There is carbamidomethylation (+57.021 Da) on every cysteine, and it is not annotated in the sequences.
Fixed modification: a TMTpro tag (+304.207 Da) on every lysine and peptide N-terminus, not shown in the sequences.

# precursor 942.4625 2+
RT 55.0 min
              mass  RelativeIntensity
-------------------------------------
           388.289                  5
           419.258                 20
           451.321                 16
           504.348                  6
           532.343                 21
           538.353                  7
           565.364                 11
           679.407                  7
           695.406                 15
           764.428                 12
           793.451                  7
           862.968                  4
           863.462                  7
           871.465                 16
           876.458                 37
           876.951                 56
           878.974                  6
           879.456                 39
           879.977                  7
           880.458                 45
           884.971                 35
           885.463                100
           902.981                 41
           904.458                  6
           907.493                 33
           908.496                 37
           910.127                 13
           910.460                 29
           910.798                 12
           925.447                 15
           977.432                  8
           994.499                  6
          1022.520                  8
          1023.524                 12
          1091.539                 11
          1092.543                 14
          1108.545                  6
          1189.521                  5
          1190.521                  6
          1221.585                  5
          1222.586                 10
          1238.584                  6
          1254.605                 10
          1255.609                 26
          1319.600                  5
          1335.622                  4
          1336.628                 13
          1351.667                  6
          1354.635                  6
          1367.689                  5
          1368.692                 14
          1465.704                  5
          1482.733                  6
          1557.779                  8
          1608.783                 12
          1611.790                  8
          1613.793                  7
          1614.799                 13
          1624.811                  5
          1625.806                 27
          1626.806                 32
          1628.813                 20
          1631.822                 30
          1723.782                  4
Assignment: NLYS(+79.97)DNNNNK
Estimated confidence: high, 99%
Chemical formula: C64[13C]14H125N18[15N]4O29P
Intensity explained: 29%
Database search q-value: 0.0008
From protein: phosphatidylinositol 3-kinase (PF3D7_0515300, Q8I3V5)
Precursor neutral mass: 1882.910 Da
Annotation:
451.32	y1 +K
565.36	y2 +N
679.41	y3 +N
793.45	y4 +N
907.49	y5 +N
1022.52	y6 +D
1189.52	y7 +S(+79.97)
419.26	b1 +N
532.34	b2 +L
695.41	b3 +Y
977.43	b5 +S(+79.97)D
1091.54	y7-98
1254.61	y8-98
1367.69	y9-98
764.43	b4-98
879.46	b5-98
1221.59	b8-98
1335.62	b9-98
504.35	a2
908.50	y5 isotope
1092.54	y7-98 isotope
1190.52	y7 isotope

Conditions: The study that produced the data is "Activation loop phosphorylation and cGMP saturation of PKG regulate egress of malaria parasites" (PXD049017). Sample from Plasmodium falciparum 3D7. Sample details: strain: 3D7; material: schizonts; treatment: compound 2 for 2 h then washout for 15 min; extract: phosphopeptides (SMOAC TiO2 and Fe-NTA), high pH reversed-phase fraction; tmt mix: PKG-GFP control, pkg T695A and pkg T695E lines (rapamycin treated), 3 biological x 2 technical replicates; fraction: 4. Enzyme used for proteolysis: trypsin. Fragmentation by CID; spectra measured on Orbitrap Eclipse.